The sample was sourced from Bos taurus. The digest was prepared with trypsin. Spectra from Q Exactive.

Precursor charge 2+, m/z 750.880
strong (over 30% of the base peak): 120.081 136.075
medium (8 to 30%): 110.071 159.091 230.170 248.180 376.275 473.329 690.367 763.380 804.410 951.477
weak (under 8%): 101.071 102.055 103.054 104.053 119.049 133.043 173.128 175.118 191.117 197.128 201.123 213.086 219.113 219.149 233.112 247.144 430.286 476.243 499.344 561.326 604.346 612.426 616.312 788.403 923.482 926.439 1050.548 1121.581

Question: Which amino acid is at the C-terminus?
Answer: Aspartate (D).

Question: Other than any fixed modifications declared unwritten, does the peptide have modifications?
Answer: Yes, list a TMT 6/10/11-plex tag on the N-terminus.

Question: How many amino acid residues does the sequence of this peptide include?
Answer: It contains 11 residues.

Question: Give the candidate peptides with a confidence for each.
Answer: (tmt)-TVMENFVAFVD
Match confidence: high, 99%

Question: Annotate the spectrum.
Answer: {"y(2)": 233.112, "b(2)": 430.286, "b(3)": 561.326, "b(4)": 690.367, "b(5)": 804.410, "b(6)": 951.477, "b(7)": 1050.548, "b(8)": 1121.581, "a(6)": 923.482, "internal-AF-28": 191.117, "internal-AF": 219.113, "internal-FV-28": 219.149, "internal-FV": 247.144, "imm. E": 102.055, "imm. M": 104.053, "imm. F": 120.081, "intact tag": 230.170}

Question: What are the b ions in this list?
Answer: b2, b3, b4, b5, b6, b7 and b8.

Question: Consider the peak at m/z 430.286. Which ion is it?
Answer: The identity of the m/z 430.286 peak is b(2): the first 2 residues (TV), charge 1+.

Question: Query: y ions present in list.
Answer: y2.